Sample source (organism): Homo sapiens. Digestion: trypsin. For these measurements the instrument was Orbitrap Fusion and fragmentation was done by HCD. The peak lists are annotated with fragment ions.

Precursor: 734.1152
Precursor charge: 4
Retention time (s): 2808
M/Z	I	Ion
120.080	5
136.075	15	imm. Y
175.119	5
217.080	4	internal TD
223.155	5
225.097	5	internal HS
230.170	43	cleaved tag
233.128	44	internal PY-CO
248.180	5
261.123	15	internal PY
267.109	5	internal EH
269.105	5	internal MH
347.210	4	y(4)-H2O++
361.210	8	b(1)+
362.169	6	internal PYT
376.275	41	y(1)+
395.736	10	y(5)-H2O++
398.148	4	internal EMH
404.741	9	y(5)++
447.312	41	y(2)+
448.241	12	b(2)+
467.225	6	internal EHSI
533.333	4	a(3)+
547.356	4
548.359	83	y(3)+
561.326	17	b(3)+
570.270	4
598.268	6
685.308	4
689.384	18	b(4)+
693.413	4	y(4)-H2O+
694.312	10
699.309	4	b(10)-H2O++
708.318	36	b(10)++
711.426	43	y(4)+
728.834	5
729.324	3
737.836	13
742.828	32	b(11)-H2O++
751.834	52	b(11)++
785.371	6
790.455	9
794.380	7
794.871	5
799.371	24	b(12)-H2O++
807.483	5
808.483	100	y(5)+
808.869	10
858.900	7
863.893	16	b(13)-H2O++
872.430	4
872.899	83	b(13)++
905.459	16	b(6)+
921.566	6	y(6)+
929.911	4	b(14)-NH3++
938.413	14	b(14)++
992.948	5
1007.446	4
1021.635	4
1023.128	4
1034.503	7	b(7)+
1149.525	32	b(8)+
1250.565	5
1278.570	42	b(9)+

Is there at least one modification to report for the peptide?
Yes, it has a TMT 6/10/11-plex tag on the N-terminus and a TMT 6/10/11-plex tag on K21.

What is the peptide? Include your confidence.
(tmt)-MSLQTDEDEHSIEMHLPYTAK(tmt) - high

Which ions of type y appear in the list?
y1, y2, y3, y4, y5 and y6.

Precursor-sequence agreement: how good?
Against the calculated m/z of 734.1161, the error is -1.2 ppm.

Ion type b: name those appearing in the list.
b1, b2, b3, b4, b6, b7, b8, b9, b10, b11, b13 and b14.

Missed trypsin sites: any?
No site was missed.